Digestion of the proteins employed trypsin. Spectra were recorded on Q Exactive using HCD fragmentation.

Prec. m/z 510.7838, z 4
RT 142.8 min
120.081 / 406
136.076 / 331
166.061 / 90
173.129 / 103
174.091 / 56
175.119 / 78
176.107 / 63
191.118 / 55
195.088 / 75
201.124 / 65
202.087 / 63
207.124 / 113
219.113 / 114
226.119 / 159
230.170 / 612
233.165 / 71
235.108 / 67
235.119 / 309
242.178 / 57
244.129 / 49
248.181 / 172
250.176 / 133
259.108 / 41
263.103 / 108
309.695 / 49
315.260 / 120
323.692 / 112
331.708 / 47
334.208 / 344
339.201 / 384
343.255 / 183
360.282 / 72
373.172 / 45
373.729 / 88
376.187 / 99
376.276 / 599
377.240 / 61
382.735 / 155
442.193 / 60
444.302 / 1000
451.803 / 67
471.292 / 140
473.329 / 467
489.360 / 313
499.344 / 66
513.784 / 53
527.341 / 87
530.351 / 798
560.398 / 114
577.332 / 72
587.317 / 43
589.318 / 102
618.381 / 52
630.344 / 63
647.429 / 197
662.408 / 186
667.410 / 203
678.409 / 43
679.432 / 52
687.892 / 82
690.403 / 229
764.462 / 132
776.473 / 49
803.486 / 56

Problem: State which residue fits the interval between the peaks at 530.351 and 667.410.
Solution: Gap of 137.059 observed, consistent with residue mass 137.059 for histidine (H).

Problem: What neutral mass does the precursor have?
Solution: Mass (neutral) 2039.106 Da, computed as (m/z − 1.00728) × 4.

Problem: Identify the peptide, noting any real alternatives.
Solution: [+229.1629]-IM[+15.9949]TYLFDFPHGPK[+229.1629]
Conf.: fairly confident

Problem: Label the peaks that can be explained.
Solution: 120.081 F immonium | 136.076 Y immonium | 230.170 intact tag | 315.260 a1 | 334.208 y4^2+ | 343.255 b1 | 376.187 internal-LFD | 376.276 y1 | 382.735 y5^2+ | 473.329 y2 | 513.784 y7^2+ | 527.341 b3-CH4SO | 530.351 y3 | 587.317 y8^2+ | 667.410 y4 | 690.403 b4-CH4SO | 764.462 y5 | 803.486 b5-CH4SO

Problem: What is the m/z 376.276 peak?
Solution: The ion at m/z 376.276 is y1, corresponding to the last residue (K), charge 1+.

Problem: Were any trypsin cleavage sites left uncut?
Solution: Missed cleavages: none.